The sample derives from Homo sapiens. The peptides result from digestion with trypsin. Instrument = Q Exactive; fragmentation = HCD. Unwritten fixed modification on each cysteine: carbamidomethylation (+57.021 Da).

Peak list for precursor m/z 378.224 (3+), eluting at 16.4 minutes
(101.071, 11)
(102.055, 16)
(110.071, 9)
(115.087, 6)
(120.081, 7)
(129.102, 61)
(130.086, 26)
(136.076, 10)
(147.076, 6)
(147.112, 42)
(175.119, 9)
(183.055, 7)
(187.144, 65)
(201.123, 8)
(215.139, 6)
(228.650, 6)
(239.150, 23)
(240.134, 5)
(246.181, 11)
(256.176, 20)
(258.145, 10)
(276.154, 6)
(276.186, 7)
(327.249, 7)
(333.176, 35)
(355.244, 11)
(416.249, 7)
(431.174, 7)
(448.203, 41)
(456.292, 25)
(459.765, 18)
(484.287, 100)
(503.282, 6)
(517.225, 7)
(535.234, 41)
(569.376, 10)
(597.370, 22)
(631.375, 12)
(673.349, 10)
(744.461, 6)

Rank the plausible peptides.
TISSLKQEVK (secure, 99%)

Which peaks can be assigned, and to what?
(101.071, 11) [immonium Q]
(102.055, 16) [immonium E]
(110.071, 9) [unknown]
(115.087, 6) [unknown]
(120.081, 7) [unknown]
(129.102, 61) [y1-H2O+]
(130.086, 26) [y1-NH3+]
(136.076, 10) [unknown]
(147.076, 6) [unknown]
(147.112, 42) [y1+]
(175.119, 9) [unknown]
(183.055, 7) [unknown]
(187.144, 65) [a2+]
(201.123, 8) [unknown]
(215.139, 6) [b2+]
(228.650, 6) [unknown]
(239.150, 23) [unknown]
(240.134, 5) [unknown]
(246.181, 11) [y2+]
(256.176, 20) [unknown]
(258.145, 10) [unknown]
(276.154, 6) [unknown]
(276.186, 7) [unknown]
(327.249, 7) [unknown]
(333.176, 35) [unknown]
(355.244, 11) [unknown]
(416.249, 7) [y7++]
(431.174, 7) [unknown]
(448.203, 41) [unknown]
(456.292, 25) [unknown]
(459.765, 18) [y8++]
(484.287, 100) [unknown]
(503.282, 6) [y4+]
(517.225, 7) [unknown]
(535.234, 41) [unknown]
(569.376, 10) [unknown]
(597.370, 22) [unknown]
(631.375, 12) [y5+]
(673.349, 10) [unknown]
(744.461, 6) [y6+]